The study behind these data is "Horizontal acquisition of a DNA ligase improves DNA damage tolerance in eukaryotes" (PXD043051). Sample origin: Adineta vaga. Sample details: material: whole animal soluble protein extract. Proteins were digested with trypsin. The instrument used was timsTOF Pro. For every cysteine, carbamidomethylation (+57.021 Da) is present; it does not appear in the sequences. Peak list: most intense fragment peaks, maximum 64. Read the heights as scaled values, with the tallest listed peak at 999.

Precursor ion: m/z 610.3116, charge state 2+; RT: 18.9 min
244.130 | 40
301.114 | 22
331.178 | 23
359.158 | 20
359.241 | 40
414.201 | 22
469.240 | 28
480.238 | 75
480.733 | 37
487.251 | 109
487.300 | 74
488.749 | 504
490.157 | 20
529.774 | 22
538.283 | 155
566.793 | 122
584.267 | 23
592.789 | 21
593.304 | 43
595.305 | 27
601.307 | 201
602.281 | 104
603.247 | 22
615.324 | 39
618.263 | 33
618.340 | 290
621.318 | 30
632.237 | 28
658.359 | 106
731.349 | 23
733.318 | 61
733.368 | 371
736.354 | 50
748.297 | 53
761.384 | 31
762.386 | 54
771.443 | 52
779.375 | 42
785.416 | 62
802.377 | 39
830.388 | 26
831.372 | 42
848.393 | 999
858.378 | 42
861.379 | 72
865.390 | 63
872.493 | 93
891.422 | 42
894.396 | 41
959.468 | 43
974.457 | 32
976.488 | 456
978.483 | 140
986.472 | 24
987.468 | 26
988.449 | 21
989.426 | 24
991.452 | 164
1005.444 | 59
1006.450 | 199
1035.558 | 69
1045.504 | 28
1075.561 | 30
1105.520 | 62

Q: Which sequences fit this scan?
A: SGVKDDMQIAR (prob. 99%)

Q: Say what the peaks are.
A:
b3: 244.130
KDD internal: 359.158
y3: 359.241
b5-H2O: 469.240
y8-NH3²⁺: 480.238
b5: 487.251
y4: 487.300
y8²⁺: 488.749
y9-NH3²⁺: 529.774
y9²⁺: 538.283
y10²⁺: 566.793
b6-H2O: 584.267
parent-H2O²⁺: 601.307
b6: 602.281
y5: 618.340
b7: 733.318
y6: 733.368
y7-H2O: 830.388
y7-NH3: 831.372
y7: 848.393
b8: 861.379
y8-NH3: 959.468
b9: 974.457
y8: 976.488
b10: 1045.504
y9: 1075.561

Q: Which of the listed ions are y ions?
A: y3, y4, y5, y6, y7, y8, y9 and y10.